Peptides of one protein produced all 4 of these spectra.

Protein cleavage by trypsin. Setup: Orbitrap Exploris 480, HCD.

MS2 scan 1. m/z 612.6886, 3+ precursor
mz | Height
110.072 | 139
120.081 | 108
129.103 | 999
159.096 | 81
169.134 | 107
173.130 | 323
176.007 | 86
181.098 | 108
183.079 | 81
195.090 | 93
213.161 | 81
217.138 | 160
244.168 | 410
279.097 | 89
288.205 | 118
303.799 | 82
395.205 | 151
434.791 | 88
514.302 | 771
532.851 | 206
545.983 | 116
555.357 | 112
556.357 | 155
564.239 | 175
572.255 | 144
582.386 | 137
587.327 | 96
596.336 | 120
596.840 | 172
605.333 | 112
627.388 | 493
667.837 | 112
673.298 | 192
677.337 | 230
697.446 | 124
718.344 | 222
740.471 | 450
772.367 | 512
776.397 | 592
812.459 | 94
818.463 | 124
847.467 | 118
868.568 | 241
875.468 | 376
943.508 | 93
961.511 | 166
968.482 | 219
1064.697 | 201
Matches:
  SLGHYDVPVKLLPELR (firm)
Annotated peaks:
288.205  y(2) +LR
514.302  y(4) +PE
627.388  y(5) +L
740.471  y(6) +L
868.568  y(7) +K
434.791  y(7)++
1064.697  y(9) +PV
532.851  y(9)++
582.386  y(10)++ +V
818.463  y(14)++
545.983  y(14)+++
395.205  b(4)
673.298  b(6) +YD
772.367  b(7) +V
968.482  b(9) +PV
605.333  b(11)++ +KL
596.336  b(11)-H2O++
173.130  a(2)
195.090  internal-GH
279.097  internal-YD
110.072  imm(H)
596.840  b(11)-H2O++ M+1

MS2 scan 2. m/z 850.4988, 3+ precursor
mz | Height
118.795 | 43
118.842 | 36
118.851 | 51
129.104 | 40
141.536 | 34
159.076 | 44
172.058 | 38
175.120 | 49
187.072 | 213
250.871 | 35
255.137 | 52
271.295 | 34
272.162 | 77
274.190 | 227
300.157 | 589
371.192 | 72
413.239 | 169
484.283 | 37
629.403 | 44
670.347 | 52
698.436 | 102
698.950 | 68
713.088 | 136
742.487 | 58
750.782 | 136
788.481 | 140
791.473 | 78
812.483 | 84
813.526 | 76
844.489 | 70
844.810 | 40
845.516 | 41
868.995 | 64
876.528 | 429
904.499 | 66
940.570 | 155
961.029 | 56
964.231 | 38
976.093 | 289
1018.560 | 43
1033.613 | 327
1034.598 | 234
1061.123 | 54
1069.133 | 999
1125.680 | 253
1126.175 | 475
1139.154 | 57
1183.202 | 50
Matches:
  DALIADAKGLADRLAEIAIIIEVR (firm)
Annotated peaks:
175.120  y(1) +R
274.190  y(2) +V
629.403  y(5) +IIE
742.487  y(6) +I
813.526  y(7) +A
698.436  y(12)++
791.473  y(14)++ +AD
876.528  y(16)++ +GL
940.570  y(17)++ +K
976.093  y(18)++ +A
1033.613  y(19)++ +D
1069.133  y(20)++ +A
1125.680  y(21)++ +I
750.782  y(21)+++
788.481  y(22)+++ +L
187.072  b(2) +DA
300.157  b(3) +L
413.239  b(4) +I
484.283  b(5) +A
670.347  b(7) +DA
868.995  b(17)++
904.499  b(18)++ +A
961.029  b(19)++ +I
159.076  a(2)
272.162  a(3)
844.489  prec-H2O+++
844.810  prec-NH3+++
371.192  internal-IADA
1126.175  y(21)++ M+1

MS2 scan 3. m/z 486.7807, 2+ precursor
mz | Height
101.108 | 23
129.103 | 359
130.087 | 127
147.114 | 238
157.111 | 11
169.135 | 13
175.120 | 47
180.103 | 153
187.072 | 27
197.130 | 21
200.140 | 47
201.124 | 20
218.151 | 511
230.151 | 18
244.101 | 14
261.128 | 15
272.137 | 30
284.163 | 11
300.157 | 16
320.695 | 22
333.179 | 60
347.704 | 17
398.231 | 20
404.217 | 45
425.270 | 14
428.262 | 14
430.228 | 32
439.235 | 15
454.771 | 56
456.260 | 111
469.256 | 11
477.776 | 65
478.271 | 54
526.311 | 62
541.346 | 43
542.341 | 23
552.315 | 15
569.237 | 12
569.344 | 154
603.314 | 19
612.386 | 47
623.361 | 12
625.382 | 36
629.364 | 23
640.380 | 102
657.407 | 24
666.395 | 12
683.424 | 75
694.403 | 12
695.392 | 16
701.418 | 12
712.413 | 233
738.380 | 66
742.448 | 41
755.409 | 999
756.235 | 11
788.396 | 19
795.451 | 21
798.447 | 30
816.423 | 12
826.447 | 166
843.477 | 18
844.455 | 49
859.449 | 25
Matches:
  RDALIADAK (good)
Annotated peaks:
147.114  y(1) +K
218.151  y(2) +A
333.179  y(3) +D
404.217  y(4) +A
701.418  y(7) +ALI
272.137  b(2) +RD
456.260  b(4) +AL
569.344  b(5) +I
640.380  b(6) +A
320.695  b(6)++
755.409  b(7) +D
826.447  b(8) +A
129.103  y(1)-H2O
130.087  y(1)-NH3
200.140  y(2)-H2O
201.124  y(2)-NH3
798.447  y(8)-H2O
439.235  b(4)-NH3
552.315  b(5)-NH3
623.361  b(6)-NH3
738.380  b(7)-NH3
428.262  a(4)
541.346  a(5)
612.386  a(6)
477.776  prec-H2O++
478.271  prec-NH3++
187.072  internal-DA
300.157  internal-DAL
101.108  imm(K)

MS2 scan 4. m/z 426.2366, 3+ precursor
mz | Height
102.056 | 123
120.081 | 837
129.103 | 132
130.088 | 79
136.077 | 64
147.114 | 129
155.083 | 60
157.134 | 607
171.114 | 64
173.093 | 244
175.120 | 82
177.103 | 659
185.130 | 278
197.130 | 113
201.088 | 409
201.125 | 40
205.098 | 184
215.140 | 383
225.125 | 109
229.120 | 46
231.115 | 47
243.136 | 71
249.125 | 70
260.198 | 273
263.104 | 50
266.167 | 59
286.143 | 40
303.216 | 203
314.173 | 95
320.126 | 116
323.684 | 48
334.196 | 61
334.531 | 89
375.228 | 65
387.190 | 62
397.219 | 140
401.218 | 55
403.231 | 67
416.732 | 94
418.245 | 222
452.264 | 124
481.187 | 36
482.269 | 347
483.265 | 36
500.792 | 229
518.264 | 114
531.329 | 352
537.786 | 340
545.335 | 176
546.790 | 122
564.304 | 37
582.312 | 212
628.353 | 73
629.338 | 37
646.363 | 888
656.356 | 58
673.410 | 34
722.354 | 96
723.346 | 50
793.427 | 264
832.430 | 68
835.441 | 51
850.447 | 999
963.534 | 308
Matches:
  LAELGFDIDRK (firm)
Annotated peaks:
147.114  y(1) +K
303.216  y(2) +R
418.245  y(3) +D
531.329  y(4) +I
266.167  y(4)++
646.363  y(5) +D
323.684  y(5)++
793.427  y(6) +F
397.219  y(6)++
850.447  y(7) +G
963.534  y(8) +L
482.269  y(8)++
546.790  y(9)++ +E
582.312  y(10)++ +A
185.130  b(2) +LA
314.173  b(3) +E
129.103  y(1)-H2O
130.088  y(1)-NH3
401.218  y(3)-NH3
628.353  y(5)-H2O
629.338  y(5)-NH3
832.430  y(7)-H2O
537.786  y(9)-H2O++
157.134  a(2)
171.114  internal-LG
173.093  internal-AE-CO
177.103  internal-GF-CO
201.088  internal-AE
201.125  internal-DI-CO
205.098  internal-GF
215.140  internal-EL-CO
225.125  internal-EL-H2O
229.120  internal-DI
243.136  internal-EL
263.104  internal-FD
320.126  internal-GFD
102.056  imm(E)
120.081  imm(F)

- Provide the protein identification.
  Large ribosomal subunit protein bL9 (rplI, A0A4P6HLC9, Solidesulfovibrio carbinolicus).

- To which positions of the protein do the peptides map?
  RDALIADAK (58-66), DALIADAKGLADRLAEIAIIIEVR (59-82), LAELGFDIDRK (102-112), SLGHYDVPVKLLPELR (122-137).

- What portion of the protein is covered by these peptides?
  Of 177 residues, they cover 52 (29%).